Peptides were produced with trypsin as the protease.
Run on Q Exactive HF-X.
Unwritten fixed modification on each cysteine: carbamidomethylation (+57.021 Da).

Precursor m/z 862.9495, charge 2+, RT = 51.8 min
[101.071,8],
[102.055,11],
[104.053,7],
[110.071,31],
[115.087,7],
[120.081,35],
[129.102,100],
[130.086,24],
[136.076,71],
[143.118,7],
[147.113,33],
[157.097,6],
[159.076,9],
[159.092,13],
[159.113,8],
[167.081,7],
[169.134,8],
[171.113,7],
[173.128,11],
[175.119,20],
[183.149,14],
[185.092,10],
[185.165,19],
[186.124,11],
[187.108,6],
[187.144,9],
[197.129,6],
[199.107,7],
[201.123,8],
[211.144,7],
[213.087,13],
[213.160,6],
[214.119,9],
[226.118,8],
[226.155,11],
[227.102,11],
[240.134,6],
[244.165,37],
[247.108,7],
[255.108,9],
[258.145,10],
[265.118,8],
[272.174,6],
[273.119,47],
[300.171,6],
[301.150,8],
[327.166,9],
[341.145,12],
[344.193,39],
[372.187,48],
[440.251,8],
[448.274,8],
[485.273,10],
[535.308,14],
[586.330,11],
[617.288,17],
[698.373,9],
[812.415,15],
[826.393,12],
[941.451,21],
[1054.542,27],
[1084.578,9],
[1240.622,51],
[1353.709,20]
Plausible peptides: {"ASNVIWLENYSTTVK": "confident"}
Mods: none | Backbone bonds with an ion: 11 of 14 | Residues the ladder does not order: A1-S2, T12-V14
Ions assigned:
| m/z | ion |
|---|---|
| 129.102 | y1-H2O |
| 136.076 | immonium Y |
| 1240.622 | y10 |
| 372.187 | b4 |
| 273.119 | b3 |
| 344.193 | a4 |
| 147.113 | y1 |
| 1054.542 | y9 |
| 130.086 | y1-NH3 |
| 941.451 | y8 |
| 1353.709 | y11 |
| 185.165 | int VI-CO |
| 812.415 | y7 |
| 535.308 | y5 |
| 159.092 | immonium W |
| 186.124 | int NV-CO |
| 173.128 | int TV-CO |
| 102.055 | immonium E |
| 485.273 | b5 |
| 255.108 | b3-H2O |
| 698.373 | y6 |
| 159.076 | b2 |
| 214.119 | int NV |
| 448.274 | y4 |
| 201.123 | int TV |
| 301.150 | int SNV |
| 213.160 | int VI |
| 300.171 | int IW |
| 272.174 | int IW-CO |